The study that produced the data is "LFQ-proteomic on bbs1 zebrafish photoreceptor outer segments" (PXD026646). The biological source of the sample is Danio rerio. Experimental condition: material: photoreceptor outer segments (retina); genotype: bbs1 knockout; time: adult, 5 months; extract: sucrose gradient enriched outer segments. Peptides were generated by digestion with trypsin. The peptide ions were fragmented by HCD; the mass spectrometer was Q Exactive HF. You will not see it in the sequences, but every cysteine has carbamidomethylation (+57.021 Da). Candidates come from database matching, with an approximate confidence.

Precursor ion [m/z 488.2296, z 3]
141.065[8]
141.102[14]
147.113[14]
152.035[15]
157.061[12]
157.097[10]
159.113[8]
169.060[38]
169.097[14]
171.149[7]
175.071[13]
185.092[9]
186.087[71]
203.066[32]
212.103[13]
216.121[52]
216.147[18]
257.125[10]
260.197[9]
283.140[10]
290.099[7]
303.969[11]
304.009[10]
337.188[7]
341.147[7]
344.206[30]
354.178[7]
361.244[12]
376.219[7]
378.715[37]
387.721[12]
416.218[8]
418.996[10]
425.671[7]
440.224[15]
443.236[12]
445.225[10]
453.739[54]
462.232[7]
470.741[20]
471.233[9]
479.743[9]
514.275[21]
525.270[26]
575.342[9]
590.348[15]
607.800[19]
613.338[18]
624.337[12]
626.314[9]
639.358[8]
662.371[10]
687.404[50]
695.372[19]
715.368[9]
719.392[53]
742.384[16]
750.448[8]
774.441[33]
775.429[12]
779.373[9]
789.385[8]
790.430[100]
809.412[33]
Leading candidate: TM(+15.99)TYAHEVAGPNR (prob. 90%)
Mods: oxidation on M2
Monoisotopic mass: 1461.6671 Da
Precursor mass error: -0.1 ppm
Backbone bonds with an ion: 6 of 12
Protein match: Pyridoxal kinase (pdxka, A0A8M9QJU9)
Location: 263-275
Organism: Danio rerio
Order not shown by the fragments: T1-M2, T3-A5, G10-R13
Assigned peaks:
m/z 514.275: y5+
m/z 607.800: y11++
m/z 613.338: y6+
m/z 742.384: y7+
m/z 440.224: y8++
m/z 443.236: y4+
m/z 185.092: b2-CH4SO+
m/z 425.671: b7++
Probably mixed in: GQAGSDVTIK, charge 2, m/z 488.26; its peaks: y1+ 147.113, b2+ 186.087, b3+ 257.125, y2+ 260.197, y3+ 361.244, y5+ 575.342, y6+ 662.371, y7+ 719.392, y8+ 790.430